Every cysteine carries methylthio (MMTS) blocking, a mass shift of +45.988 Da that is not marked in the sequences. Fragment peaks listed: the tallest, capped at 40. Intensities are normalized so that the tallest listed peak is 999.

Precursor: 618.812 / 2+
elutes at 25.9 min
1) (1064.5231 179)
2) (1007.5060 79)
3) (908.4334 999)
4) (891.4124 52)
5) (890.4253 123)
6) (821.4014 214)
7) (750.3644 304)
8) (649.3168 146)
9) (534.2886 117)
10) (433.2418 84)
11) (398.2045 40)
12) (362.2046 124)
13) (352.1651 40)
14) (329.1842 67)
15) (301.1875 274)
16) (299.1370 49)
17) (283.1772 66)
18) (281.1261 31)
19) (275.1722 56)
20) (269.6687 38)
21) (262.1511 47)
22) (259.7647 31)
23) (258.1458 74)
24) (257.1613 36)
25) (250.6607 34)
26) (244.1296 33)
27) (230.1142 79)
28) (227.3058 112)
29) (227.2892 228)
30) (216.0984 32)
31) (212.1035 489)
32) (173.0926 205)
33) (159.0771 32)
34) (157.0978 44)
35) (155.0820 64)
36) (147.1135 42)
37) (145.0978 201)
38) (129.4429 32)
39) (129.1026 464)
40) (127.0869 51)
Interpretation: ATGVSATDTASQK, 0.90
Elemental formula: C49H85N15O22 | Share of listed intensity explained: 86% | Cleavages seen: 11 of 12 | Peptide ends: one end was not made by the enzyme | Residues whose order the peaks leave open: A1-T2
Fragment ions: 147.11 -> y(1), 275.17 -> y(2), 362.20 -> y(3), 433.24 -> y(4), 534.29 -> y(5), 649.32 -> y(6), 750.36 -> y(7), 821.40 -> y(8), 908.43 -> y(9), 1007.51 -> y(10), 1064.52 -> y(11), 173.09 -> b(2), 230.11 -> b(3), 329.18 -> b(4), 129.10 -> y(1)-H2O, 257.16 -> y(2)-H2O, 258.15 -> y(2)-NH3, 890.43 -> y(9)-H2O, 891.41 -> y(9)-NH3, 155.08 -> b(2)-H2O, 212.10 -> b(3)-H2O, 398.20 -> b(5)-H2O, 145.10 -> a(2), 301.19 -> a(4), 157.10 -> int GV, 159.08 -> int TG, 216.10 -> int SQ, 244.13 -> int GVS

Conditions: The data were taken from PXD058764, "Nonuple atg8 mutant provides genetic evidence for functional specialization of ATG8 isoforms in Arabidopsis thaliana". The specimen is from Arabidopsis thaliana. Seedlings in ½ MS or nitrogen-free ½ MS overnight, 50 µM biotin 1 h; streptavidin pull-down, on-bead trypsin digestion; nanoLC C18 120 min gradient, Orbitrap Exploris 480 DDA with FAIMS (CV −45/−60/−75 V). Recorded for this sample: strain: Col-0; material: seedlings, 7-day-old; extract: streptavidin pull-down of biotinylated proteins, on-bead trypsin digest. The protease used was trypsin. Measured on Orbitrap Exploris 480 (HCD).